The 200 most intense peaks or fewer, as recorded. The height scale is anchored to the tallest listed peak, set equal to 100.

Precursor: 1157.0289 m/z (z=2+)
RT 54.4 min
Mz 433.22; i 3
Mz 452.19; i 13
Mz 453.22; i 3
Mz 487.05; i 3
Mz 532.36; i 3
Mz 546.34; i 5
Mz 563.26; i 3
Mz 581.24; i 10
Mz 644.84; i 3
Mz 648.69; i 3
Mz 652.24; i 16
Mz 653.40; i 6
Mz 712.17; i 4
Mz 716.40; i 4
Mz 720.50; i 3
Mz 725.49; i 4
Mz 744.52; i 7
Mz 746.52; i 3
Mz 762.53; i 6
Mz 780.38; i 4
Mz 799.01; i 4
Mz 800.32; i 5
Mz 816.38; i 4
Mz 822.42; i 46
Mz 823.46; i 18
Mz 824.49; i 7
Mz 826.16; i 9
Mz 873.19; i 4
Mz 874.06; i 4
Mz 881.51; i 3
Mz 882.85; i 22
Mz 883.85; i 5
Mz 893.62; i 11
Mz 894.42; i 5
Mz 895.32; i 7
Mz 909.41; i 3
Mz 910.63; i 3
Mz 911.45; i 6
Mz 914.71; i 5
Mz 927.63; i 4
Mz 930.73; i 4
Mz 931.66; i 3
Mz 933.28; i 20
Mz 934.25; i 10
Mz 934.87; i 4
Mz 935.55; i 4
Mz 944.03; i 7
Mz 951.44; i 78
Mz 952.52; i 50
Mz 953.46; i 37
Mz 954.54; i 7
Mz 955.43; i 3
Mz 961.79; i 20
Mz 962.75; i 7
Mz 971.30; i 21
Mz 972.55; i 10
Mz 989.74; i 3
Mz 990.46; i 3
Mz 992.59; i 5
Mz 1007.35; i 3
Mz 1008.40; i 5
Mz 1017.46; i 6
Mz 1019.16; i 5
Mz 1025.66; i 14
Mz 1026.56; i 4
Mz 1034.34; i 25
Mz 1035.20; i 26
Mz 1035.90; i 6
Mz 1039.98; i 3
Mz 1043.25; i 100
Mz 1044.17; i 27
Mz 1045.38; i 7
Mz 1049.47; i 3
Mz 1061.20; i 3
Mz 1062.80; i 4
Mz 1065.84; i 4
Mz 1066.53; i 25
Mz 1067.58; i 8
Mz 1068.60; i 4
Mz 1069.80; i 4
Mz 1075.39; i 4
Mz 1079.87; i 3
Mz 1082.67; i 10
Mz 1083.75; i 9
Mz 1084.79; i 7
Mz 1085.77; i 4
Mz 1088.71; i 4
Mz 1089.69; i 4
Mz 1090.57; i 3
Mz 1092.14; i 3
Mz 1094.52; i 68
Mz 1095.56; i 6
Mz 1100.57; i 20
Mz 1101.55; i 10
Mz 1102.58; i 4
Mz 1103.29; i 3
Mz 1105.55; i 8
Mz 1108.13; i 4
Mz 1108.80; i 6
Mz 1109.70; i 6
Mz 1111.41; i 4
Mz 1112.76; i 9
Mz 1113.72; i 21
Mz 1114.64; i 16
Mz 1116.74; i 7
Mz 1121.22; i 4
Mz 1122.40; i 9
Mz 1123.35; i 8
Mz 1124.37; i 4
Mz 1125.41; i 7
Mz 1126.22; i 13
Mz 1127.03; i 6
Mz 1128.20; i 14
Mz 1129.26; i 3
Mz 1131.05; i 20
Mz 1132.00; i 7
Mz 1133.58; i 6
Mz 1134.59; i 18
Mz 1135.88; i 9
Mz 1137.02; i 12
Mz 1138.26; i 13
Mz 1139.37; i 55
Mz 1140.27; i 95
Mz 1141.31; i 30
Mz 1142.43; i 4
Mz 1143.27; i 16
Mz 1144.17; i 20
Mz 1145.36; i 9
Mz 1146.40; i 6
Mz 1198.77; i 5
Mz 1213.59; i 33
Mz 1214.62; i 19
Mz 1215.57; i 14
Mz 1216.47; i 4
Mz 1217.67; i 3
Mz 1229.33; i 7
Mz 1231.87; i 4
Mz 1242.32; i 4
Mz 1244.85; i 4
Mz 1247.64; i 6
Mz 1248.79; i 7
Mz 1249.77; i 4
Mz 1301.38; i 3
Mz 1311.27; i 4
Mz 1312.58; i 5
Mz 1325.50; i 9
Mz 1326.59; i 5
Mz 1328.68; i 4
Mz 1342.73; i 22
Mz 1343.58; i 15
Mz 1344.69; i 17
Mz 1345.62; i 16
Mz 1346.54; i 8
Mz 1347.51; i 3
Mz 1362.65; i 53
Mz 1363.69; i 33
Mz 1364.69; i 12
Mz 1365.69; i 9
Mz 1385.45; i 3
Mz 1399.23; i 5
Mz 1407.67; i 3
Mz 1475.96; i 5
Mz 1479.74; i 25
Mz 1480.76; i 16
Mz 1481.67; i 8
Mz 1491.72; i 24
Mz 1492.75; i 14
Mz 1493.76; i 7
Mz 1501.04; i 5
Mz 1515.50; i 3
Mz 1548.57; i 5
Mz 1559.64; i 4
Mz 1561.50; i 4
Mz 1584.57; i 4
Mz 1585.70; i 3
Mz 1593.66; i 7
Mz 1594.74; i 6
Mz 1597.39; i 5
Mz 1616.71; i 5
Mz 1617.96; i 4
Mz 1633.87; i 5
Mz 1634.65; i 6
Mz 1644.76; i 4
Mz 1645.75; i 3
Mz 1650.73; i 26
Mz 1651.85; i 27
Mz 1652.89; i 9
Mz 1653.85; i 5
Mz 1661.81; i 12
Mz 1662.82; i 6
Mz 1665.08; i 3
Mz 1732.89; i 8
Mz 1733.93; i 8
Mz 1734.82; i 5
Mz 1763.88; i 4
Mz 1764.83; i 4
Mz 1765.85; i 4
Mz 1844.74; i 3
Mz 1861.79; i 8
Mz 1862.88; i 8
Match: VEYGTLGNHEFDEGLAEYNR (99%)
Modified residues: none; Chemical formula: C101H145N27O36; Cleavages seen: 13 of 19; Measured neutral mass: 2312.043 Da
Marked peaks:
* 452.19 = y3
* 581.24 = y4
* 652.24 = y5
* 822.42 = y7
* 951.44 = y8
* 1066.53 = y9
* 1213.59 = y10
* 1342.73 = y11
* 1479.74 = y12
* 1593.66 = y13
* 1650.73 = y14
* 826.16 = y14(2+)
* 1763.88 = y15
* 1043.25 = y18(2+)
* 1100.57 = b10
* 1247.64 = b11
* 1362.65 = b12
* 1491.72 = b13
* 1661.81 = b15
* 1732.89 = b16
* 1861.79 = b17
* 563.26 = y4-H2O
* 1049.47 = y9-NH3
* 532.36 = b5-H2O
* 816.38 = b8-H2O
* 1344.69 = b12-H2O
* 1644.76 = b15-NH3
* 453.22 = y3 isotope
* 653.40 = y5 isotope
* 823.46 = y7 isotope
* 952.52 = y8 isotope
* 1067.58 = y9 isotope
* 1101.55 = b10 isotope
* 1214.62 = y10 isotope
* 1343.58 = y11 isotope
* 1363.69 = b12 isotope
* 1480.76 = y12 isotope
* 1492.75 = b13 isotope
* 1594.74 = y13 isotope
* 1645.75 = b15-NH3 isotope
* 1651.85 = y14 isotope
* 1662.82 = b15 isotope
* 1733.93 = b16 isotope
* 1764.83 = y15 isotope
* 1862.88 = b17 isotope

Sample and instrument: The study covers Streptococcus agalactiae FSL S3-026 and Streptococcus dysgalactiae subsp. equisimilis SK1249. Protease used: trypsin. Fragment m/z values are accurate only to about 0.5.